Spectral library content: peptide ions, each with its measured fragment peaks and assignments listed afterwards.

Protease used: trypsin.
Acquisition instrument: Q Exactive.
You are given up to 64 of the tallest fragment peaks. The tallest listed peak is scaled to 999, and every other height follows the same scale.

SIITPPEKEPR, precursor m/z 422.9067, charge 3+
88.040	25	?
105.067	20	?
110.072	49	?
112.087	42	imm R-NH3
116.071	86	?
118.087	21	?
120.081	88	?
126.055	36	?
127.087	23	?
128.107	54	?
130.050	45	?
130.086	43	?
132.102	38	?
136.076	39	?
143.118	22	?
147.113	41	?
148.060	34	?
157.134	22	?
171.113	56	int. TP-CO
173.129	676	a(2)
175.119	49	y(1)
181.097	22	int. TP-H2O
187.108	20	?
187.144	74	int. IT-CO
195.113	22	int. PP
197.128	26	int. IT-H2O
199.108	31	int. TP
201.123	98	b(2)
203.103	75	?
204.134	85	?
209.092	24	int. PE-H2O
211.144	28	?
213.124	56	?
215.139	56	int. IT
227.103	18	int. PE
244.166	19	?
245.113	18	?
254.162	23	y(2)-H2O
257.197	114	?
272.172	181	y(2)
275.171	27	?
278.888	23	?
283.238	40	?
306.840	19	?
311.146	24	?
378.708	17	?
399.067	18	?
407.197	25	?
427.234	27	?
439.844	66	?
529.310	49	y(4)
563.282	18	?
581.293	25	int. PPEKE
658.350	47	y(5)
662.369	25	?
733.408	17	?
755.404	619	y(6)
845.343	28	?
852.457	999	y(7)
953.508	68	y(8)
1026.595	65	?
1054.590	46	?
1263.488	20	?
1270.162	21	?
Match confidence: 99%